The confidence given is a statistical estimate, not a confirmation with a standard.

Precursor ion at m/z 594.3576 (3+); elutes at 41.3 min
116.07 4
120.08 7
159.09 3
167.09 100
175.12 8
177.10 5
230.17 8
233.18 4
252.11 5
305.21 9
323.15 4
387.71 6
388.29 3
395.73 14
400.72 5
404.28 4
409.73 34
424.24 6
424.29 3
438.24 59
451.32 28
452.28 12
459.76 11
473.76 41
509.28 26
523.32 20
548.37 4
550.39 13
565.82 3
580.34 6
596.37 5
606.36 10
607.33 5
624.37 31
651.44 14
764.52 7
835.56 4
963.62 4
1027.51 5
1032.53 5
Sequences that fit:
* (+304.21)-FATH(+57.02)GAALTVK(+304.21), probability 90%
PTMs: a TMTpro tag on the N-terminus, carbamidomethylation on H4 and a TMTpro tag on K11; Calculated mass: 1780.0492 Da; Mass error: +1.0 ppm; Matched intensity: 63%; Backbone bonds with an ion: 10 of 10; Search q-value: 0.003; Protein match: Paraspeckle component 1 (PSPC1, Q8WXF1); Species: Homo sapiens; Measured neutral mass: 1780.051 Da; Order not shown by the fragments: none
Fragment assignments:
451.32  y1+
550.39  y2+
651.44  y3+
764.52  y4+
835.56  y5+
963.62  y7+
452.28  b1+
523.32  b2+
624.37  b3+
409.73  b4++
438.24  b5++
473.76  b6++
509.28  b7++
565.82  b8++
606.36  b3-H2O+
400.72  b4-H2O++
424.29  a1+
596.37  a3+
252.11  internal H(+57.02)G
323.15  internal H(+57.02)GA
120.08  immonium F
305.21  cleaved tag

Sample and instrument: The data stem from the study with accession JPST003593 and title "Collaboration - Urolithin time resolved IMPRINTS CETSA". Biological source: Homo sapiens. The protein sample was treated with trypsin for digestion. Instrument: Q Exactive, HCD.